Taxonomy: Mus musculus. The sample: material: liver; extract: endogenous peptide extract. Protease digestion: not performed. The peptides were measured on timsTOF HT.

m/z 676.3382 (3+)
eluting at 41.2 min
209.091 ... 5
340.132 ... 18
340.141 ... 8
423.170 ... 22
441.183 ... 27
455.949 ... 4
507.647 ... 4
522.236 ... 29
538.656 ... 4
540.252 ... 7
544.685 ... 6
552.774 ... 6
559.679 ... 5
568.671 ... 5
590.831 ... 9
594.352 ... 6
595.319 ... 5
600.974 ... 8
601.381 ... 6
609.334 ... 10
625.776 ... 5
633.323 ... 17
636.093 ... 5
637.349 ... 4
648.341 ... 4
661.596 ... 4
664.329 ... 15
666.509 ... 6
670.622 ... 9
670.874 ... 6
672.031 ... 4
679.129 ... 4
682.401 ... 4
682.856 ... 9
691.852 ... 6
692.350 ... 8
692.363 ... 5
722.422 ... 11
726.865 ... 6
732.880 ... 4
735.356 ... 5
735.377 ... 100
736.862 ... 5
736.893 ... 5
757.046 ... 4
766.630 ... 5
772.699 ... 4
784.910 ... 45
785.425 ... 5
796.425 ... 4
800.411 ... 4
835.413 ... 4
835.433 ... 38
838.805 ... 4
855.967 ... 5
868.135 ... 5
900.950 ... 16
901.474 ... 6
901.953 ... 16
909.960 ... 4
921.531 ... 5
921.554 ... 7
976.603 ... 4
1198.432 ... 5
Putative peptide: EPMTVSSDQMAKLRSLFS
Estimated probability: 99%
Modifications: none
Formula: C86H143N23O29S2
From protein: Carbonic anhydrase 3 (Ca3, P16015)
Residues: 213-230
Order not fixed by the main ion series: Q9-M10, A11-K12, R14-S18
Assigned peaks:
m/z 209.091: b2-18
m/z 340.132: b3-18
m/z 441.183: b4-18
m/z 540.252: b5-18
m/z 590.831: y10^2+
m/z 600.974: y16^3+
m/z 609.334: y5
m/z 633.323: y17^3+
m/z 648.341: y11^2+
m/z 682.856: y12-18^2+
m/z 691.852: y12^2+
m/z 692.350: y12^2+ 13C
m/z 722.422: y6
m/z 726.865: y13-17^2+
m/z 735.377: y13^2+
m/z 784.910: y14^2+
m/z 835.433: y15^2+
m/z 900.950: y16^2+
m/z 921.554: y8